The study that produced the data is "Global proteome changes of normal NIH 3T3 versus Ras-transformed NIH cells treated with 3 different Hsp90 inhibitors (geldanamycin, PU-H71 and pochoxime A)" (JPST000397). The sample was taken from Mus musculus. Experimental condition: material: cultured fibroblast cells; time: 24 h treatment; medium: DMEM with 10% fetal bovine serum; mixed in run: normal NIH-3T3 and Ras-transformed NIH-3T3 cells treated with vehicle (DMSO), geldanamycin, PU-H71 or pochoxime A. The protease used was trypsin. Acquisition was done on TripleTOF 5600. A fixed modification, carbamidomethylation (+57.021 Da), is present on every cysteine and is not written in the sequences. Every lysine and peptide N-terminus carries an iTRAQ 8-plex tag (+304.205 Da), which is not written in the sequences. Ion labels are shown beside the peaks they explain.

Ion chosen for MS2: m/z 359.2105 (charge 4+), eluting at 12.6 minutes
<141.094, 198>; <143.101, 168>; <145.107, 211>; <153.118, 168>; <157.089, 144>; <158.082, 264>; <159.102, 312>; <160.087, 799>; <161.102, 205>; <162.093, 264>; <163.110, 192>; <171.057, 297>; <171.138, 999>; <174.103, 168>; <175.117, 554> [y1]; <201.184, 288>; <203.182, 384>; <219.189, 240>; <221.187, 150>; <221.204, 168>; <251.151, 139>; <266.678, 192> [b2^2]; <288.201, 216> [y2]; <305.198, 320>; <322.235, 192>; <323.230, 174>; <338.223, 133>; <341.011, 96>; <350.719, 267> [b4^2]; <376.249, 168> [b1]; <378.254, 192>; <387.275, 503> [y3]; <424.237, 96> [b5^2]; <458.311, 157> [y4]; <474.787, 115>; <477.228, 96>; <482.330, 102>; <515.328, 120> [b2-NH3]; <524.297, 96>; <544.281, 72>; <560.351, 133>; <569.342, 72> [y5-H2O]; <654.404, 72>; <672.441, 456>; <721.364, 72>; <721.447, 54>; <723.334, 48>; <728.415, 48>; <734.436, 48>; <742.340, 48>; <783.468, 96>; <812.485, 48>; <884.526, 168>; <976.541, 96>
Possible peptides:
1) ARPAM[Oxidation]EAVIR, 0.99
Mods: oxidation on M5; Chemical formula: C54[13C]7H108N19[15N]O17S; Calculated monoisotopic mass: 1432.8127 Da; Precursor mass error: +0.1 ppm; Protein: Protein Niban 2 (Niban2, Q8R1F1); Protein's organism: Mus musculus; Observed mass: 1432.813 Da